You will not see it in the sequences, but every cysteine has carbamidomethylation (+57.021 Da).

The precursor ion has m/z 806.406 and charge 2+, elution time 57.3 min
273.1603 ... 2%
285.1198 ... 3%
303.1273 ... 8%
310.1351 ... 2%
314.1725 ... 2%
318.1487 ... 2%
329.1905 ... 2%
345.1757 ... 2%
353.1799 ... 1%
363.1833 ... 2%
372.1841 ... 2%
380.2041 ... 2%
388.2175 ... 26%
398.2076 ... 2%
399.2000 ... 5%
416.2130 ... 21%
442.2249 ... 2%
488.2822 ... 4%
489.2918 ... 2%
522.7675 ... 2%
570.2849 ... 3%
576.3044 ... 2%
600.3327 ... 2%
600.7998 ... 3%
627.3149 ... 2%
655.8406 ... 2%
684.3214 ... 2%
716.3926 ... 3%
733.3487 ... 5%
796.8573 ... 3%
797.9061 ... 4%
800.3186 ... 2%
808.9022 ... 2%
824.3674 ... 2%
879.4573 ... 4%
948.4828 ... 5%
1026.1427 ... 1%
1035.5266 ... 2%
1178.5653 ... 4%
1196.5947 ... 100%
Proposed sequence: ASSGLPGYYEVNLNK (prob. 90%)
Intensity explained: 73% | Bonds covered: 6 of 14 | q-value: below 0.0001 | Organism: Flavobacterium johnsoniae
Peak annotations: {"y10": 1196.5947, "a5": 388.2175, "b5": 416.2130, "b4": 303.1273, "b8": 733.3487, "y4": 488.2822, "y7": 879.4573, "b4-H2O": 285.1198, "b7": 570.2849, "y6": 716.3926, "SSGL internal": 345.1757, "b5-H2O": 398.2076}

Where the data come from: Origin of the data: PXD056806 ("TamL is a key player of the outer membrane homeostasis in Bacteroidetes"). The sample originates from Flavobacterium johnsoniae. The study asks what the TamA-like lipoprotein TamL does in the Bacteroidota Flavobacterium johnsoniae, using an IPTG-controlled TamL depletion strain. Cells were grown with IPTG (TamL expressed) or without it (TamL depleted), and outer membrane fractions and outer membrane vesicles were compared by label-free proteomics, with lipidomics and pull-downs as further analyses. Enzymatic digestion was performed using trypsin. Measured on timsTOF Pro.